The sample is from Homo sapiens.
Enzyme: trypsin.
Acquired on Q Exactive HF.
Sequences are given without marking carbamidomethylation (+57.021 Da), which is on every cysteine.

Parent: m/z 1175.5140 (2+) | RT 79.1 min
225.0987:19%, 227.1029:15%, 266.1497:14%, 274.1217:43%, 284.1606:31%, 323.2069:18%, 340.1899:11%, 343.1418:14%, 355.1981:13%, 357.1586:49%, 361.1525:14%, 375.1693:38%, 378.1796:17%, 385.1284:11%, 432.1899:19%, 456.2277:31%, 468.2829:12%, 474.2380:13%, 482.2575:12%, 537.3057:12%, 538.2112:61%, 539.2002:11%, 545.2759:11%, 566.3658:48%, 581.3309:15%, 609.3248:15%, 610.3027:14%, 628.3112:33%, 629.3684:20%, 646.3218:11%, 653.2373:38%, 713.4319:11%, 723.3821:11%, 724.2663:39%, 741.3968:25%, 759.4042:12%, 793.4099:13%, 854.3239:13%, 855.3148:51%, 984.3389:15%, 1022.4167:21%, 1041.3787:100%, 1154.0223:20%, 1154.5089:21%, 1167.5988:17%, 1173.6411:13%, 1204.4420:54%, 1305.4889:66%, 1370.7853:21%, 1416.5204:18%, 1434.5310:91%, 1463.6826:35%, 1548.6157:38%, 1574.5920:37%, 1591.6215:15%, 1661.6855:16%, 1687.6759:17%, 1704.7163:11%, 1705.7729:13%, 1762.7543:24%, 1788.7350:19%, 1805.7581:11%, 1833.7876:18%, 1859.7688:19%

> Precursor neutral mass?
It comes to 2349.013 Da, via (m/z − 1.00728) × 2.

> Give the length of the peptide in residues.
Length: 20 residues.

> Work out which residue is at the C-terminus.
The residue is lysine (K).

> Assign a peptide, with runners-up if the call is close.
LCTVATLR[Deamidated]ETYGEMADCCAK, 90%

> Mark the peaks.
{"b(2)": 274.1217, "b(3)-H2O": 357.1586, "y(3)-NH3": 361.1525, "b(3)": 375.1693, "y(3)": 378.1796, "internal CTVA": 432.1899, "b(4)-H2O": 456.2277, "b(4)": 474.2380, "y(4)": 538.2112, "b(5)": 545.2759, "b(6)-H2O": 628.3112, "b(6)": 646.3218, "y(5)": 653.2373, "b(7)-H2O": 741.3968, "b(7)": 759.4042, "y(7)": 855.3148, "y(9)": 1041.3787, "y(10)": 1204.4420, "y(11)": 1305.4889, "y(12)-H2O": 1416.5204, "y(12)": 1434.5310, "y(13)-NH3": 1574.5920, "y(13)": 1591.6215, "y(14)-NH3": 1687.6759, "y(15)-NH3": 1788.7350, "y(15)": 1805.7581, "y(16)-NH3": 1859.7688}

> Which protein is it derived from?
Albumin (ALB, P02768), residues 98 to 117.

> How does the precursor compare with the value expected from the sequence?
With a calculated m/z of 1175.5127, the error comes to +1.1 ppm.